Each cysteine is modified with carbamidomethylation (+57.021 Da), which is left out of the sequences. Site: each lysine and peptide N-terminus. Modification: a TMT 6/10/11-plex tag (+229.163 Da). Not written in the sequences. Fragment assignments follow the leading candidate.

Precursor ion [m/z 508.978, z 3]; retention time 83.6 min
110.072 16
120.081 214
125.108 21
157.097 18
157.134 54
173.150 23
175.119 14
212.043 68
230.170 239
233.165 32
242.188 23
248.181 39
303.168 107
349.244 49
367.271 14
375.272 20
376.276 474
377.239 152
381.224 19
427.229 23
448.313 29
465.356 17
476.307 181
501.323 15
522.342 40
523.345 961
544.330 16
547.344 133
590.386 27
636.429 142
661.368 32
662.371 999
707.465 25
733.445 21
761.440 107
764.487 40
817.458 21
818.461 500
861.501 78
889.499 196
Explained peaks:
ion	m/z
y1	376.28
y2	523.35
y3	636.43
y4	707.47
y5	764.49
b1	377.24
b2	476.31
b3	547.34
b4	662.37
b5	761.44
b6	818.46
b7	889.50
a1	349.24
a2	448.31
a5	733.45
a7	861.50
int VG	157.10
imm. F	120.08
cleaved tag	230.17
Top candidate: FVADVGAIFK - very strong, 99%
Modifications: only the fixed ones
Theoretical neutral mass: 1523.9117 Da
Bond coverage: 9 of 9
Protein match: Small ribosomal subunit protein bS1 (rpsA, O33698)
Protein's organism: Synechococcus elongatus

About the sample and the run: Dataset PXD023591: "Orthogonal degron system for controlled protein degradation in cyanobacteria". The specimen is from Synechococcus elongatus PCC 7942 = FACHB-805. Conditions of this sample: strain: PCC 7942; method: TMT labelling, nanoLC-MS/MS Q Exactive HF-X, HCD DDA; mixed conditions: uninduced, 2 h induced, 4 h induced degron system (3 replicates each). The digestion used trypsin.